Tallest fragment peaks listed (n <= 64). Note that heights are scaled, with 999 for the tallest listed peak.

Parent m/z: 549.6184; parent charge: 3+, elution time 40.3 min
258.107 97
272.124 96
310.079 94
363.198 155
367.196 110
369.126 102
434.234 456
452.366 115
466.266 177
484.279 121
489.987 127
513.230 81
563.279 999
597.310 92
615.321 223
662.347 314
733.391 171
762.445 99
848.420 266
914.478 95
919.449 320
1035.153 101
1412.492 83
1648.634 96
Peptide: EAALVMIADAVEASTR [0.99]
Modifications: none | Precursor error: -0.7 ppm | Bond coverage: 10 of 15 | Protein: HDIG domain protein (MXAN_4737, Q1D374) | Position in protein: 729-744 | Protein's organism: Myxococcus xanthus | Neutral mass: 1645.833 Da
Ions assigned: {"y5": 563.279, "y4": 434.234, "y9": 919.449, "y6": 662.347, "y8": 848.420, "b6": 615.321, "b5-H2O": 466.266, "y7": 733.391, "y3": 363.198, "b5": 484.279, "y7++": 367.196, "internal-ADA": 258.107, "b3": 272.124, "b9": 914.478, "b6-H2O": 597.310}

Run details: Sample species: Myxococcus xanthus DK 1622. Sample details: strain: DK1622 background; material: cells. The peptides come from proteins digested with trypsin. Recorded with HCD fragmentation (instrument: Orbitrap Exploris 480).